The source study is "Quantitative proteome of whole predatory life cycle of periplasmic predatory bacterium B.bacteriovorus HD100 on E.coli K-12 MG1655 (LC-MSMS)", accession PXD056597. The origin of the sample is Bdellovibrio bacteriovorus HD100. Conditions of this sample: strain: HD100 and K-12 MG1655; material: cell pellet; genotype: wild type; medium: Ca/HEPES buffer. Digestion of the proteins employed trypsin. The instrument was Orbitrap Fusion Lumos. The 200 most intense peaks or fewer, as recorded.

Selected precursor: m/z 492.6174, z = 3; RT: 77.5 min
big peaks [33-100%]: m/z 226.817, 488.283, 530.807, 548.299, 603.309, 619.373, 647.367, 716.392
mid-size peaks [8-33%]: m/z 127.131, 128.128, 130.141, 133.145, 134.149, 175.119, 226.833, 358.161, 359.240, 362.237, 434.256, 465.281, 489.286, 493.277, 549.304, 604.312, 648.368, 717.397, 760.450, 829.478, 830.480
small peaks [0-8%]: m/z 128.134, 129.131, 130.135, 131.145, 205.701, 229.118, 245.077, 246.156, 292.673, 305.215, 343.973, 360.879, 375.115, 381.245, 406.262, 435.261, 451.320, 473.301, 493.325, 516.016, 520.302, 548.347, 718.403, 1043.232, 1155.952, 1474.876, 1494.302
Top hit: [TMTpro]-ENVILDELAR (confidence 99%)
Formula: C58[13C]7H111N15[15N]2O21 | Mass error: -0.8 ppm | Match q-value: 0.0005 | Observed mass: 1474.830 Da | Order not shown by the fragments: none
Fragment assignments: 548.299 (b2), 647.367 (b3), 716.392 (y6), 603.309 (y5), 619.373 (a3), 488.283 (y4), 549.304 (b2 isotope), 717.397 (y6 isotope), 648.368 (b3 isotope), 434.256 (b1), 604.312 (y5 isotope), 359.240 (y3), 830.480 (y7 isotope), 127.131 (tag reporter), 133.145 (tag reporter), 829.478 (y7), 175.119 (y1), 760.450 (b4), 134.149 (tag reporter), 489.286 (y4 isotope), 130.141 (tag reporter), 128.128 (tag reporter), 358.161 (internal LDE), 130.135 (tag reporter), 520.302 (a2), 129.131 (tag reporter), 128.134 (tag reporter), 131.145 (tag reporter), 229.118 (internal LD), 245.077 (internal DE), 305.215 (cleaved tag), 718.403 (y6 2nd isotope), 406.262 (a1), 435.261 (b1 isotope), 246.156 (y2)